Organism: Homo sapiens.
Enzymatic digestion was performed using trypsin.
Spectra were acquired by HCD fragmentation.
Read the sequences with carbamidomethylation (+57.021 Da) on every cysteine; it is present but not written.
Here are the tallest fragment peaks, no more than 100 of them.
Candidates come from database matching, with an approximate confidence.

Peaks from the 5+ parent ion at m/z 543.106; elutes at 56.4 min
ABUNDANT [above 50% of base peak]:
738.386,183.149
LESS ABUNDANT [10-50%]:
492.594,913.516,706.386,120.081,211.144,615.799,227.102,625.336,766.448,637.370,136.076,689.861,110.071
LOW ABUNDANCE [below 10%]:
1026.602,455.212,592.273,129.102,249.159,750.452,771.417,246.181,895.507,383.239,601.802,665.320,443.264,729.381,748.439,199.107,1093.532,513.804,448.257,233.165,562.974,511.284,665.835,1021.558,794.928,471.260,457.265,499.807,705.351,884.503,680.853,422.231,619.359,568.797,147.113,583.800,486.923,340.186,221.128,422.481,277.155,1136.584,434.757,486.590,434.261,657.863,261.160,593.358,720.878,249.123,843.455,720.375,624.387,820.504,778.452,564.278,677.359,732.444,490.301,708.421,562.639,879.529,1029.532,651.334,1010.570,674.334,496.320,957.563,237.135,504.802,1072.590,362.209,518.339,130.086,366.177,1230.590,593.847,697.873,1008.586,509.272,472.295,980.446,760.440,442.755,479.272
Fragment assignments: 110.07 [imm. H], 120.08 [imm. F], 129.10 [y1-H2O], 130.09 [y1-NH3], 136.08 [imm. Y], 147.11 [y1], 183.15 [internal LP-CO], 199.11 [internal PE-CO], 211.14 [internal LP], 221.13 [internal FT-CO], 227.10 [internal PE], 233.17 [internal LF-CO], 237.14 [internal HV], 246.18 [y2], 249.12 [internal FT], 249.16 [a2], 261.16 [internal LF], 277.16 [b2], 340.19 [internal LPE], 362.21 [internal LFT], 366.18 [internal IDH], 383.24 [y3], 442.76 [y7²⁺], 448.26 [b7-H2O²⁺], 455.21 [internal PEID], 457.27 [b7²⁺], 490.30 [internal KLFT], 492.59 [y12³⁺], 496.32 [y4], 504.80 [b8-H2O²⁺], 509.27 [internal LFTF], 511.28 [y8²⁺], 513.80 [b8²⁺], 562.64 [y14³⁺], 568.80 [y9²⁺], 592.27 [internal PEIDH], 624.39 [y5], 625.34 [y10²⁺], 657.86 [y11-CH4SO²⁺], 680.85 [y11-H2O²⁺], 689.86 [y11²⁺], 705.35 [internal PEIDHI], 706.39 [y12-CH4SO²⁺], 729.38 [y12-H2O²⁺], 738.39 [y12²⁺], 748.44 [b6-H2O], 766.45 [b6], 771.42 [y6], 794.93 [y13²⁺], 820.50 [y7-CH4SO], 843.46 [y14²⁺], 884.50 [y7], 895.51 [b7-H2O], 913.52 [b7], 957.56 [y8-CH4SO], 1008.59 [b8-H2O], 1021.56 [y8], 1026.60 [b8], 1072.59 [y9-CH4SO], 1136.58 [y9]
Match: YLKLFTFLPLPEIDHIM[Oxidation]QLHVK
Reliability: 0.99
PTMs: oxidation on M17; Monoisotopic mass: 2710.4921 Da; Share of listed intensity explained: 79%; Backbone bonds with an ion: 17 of 21; Protein's organism: Homo sapiens; Neutral mass: 2710.494 Da